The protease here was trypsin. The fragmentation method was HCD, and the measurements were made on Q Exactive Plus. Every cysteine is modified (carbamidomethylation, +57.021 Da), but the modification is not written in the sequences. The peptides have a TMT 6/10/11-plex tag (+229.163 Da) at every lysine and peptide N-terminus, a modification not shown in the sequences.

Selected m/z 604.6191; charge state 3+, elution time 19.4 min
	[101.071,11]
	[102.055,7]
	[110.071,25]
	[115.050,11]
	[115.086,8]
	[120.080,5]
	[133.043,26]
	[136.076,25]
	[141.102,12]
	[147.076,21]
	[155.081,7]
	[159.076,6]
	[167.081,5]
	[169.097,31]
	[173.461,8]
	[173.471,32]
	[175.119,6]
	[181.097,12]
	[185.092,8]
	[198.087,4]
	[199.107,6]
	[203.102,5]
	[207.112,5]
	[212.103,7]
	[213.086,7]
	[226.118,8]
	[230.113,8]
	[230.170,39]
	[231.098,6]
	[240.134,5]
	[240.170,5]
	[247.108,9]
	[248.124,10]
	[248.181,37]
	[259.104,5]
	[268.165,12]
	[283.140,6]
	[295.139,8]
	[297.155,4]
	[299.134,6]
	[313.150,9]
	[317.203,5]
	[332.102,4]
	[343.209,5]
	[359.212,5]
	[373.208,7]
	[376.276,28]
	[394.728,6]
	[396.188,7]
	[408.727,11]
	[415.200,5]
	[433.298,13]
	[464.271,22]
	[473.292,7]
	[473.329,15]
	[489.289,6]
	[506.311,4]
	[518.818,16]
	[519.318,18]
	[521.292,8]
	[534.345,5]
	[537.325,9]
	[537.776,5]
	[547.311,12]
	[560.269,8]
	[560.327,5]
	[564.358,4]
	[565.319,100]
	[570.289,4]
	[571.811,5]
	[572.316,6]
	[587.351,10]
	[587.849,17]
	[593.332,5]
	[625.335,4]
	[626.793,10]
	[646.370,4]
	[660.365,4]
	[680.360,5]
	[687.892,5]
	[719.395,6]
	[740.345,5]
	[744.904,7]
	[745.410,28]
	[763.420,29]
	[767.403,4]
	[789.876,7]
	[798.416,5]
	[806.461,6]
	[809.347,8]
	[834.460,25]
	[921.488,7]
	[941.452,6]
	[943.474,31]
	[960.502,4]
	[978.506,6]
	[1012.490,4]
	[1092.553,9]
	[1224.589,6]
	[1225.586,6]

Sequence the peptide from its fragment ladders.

Converting the precursor at m/z 604.6191 (3+) to neutral mass gives 1810.835 Da.

Reading from the C-terminal end, the y series starts at water plus a proton (19.018):
y1 147.076: +128.058 = Q
y2 248.124: +101.048 = T
y ion 560.269: +312.145 = a gap (residues unknown)
Last y ion to MH+: 1251.57 = a gap (residues unknown)

b fragments, read from the N-terminus, starting with one proton (1.007):
b1 317.203: +316.196 = S with the terminal +229.16
b2 464.271: +147.068 = F
b3 565.319: +101.048 = T
b5 763.420: +198.101 = a gap (could be P + T, in either order)
b6 834.460: +71.040 = A
b7 921.488: +87.028 = S
b8 978.506: +57.018 = G
b9 1092.553: +114.047 = N

From b 1092.553, y 560.269 and the neutral mass: 160.03 = C(+57.02)

Sequence with mass gaps: SFT[gap 198.101]ASGNC[gap 312.145]TQ.

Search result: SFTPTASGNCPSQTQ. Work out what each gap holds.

The gap of 198.101 is PT, calculated 198.100.
The gap of 312.145 is PSQ, calculated 312.143.
The peptide's calculated mass is 1810.836 Da.

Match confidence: 99%
Marked peaks:
imm(Q) 101.071
imm(F) 120.080
imm(C(cam)) 133.043
y1 147.076
y2-H2O 230.113
cleaved tag 230.170
y2-NH3 231.098
y2 248.124
int. SGN 259.104
int. PSQ-H2O 295.139
int. PSQ 313.150
b1 317.203
int. GNC 332.102
b2 464.271
a3 537.325
b3-H2O 547.311
y5 560.269
b3 565.319
b5-H2O 745.410
b5 763.420
a6 806.461
b6 834.460
b7 921.488
b8-H2O 960.502
b8 978.506
b9 1092.553